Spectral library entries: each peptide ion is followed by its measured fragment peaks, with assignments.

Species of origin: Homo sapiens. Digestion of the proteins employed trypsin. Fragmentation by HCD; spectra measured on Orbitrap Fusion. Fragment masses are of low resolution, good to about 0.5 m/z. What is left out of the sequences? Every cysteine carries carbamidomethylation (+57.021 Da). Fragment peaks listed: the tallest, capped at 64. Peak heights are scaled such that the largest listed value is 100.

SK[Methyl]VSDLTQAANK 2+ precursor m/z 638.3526
129.12	100	y1-H2O
130.15	31	?
136.01	31	?
143.13	83	?
147.12	42	y1
175.13	49	?
186.06	20	?
187.08	28	?
218.18	45	?
226.10	41	?
230.20	71	b2
244.08	49	?
261.13	69	y2
266.06	23	?
304.17	47	?
309.27	20	?
322.07	25	?
323.00	24	?
329.24	72	b3
332.26	26	y3
341.15	20	?
372.94	25	?
395.00	35	?
399.61	30	?
403.50	25	?
416.22	22	b4
421.34	33	?
428.36	38	?
440.28	27	?
442.04	23	?
477.23	23	?
478.21	19	?
518.36	24	?
519.22	25	?
531.28	80	y5 or b5
532.59	25	?
556.41	21	?
572.34	27	?
585.39	20	?
589.41	39	?
590.33	26	?
594.60	30	?
599.37	24	?
606.98	31	?
610.28	22	?
613.66	19	?
620.43	58	?
629.55	25	precursor-H2O(2+)
644.58	54	?
684.44	20	?
718.54	29	?
739.39	26	?
745.35	40	y7
799.56	26	?
816.33	37	?
873.48	42	b8
917.65	30	?
918.58	27	?
931.50	23	?
944.46	51	b9
947.57	29	y9
948.63	25	?
1015.65	31	b10
1047.75	20	?
Conf.: 0.90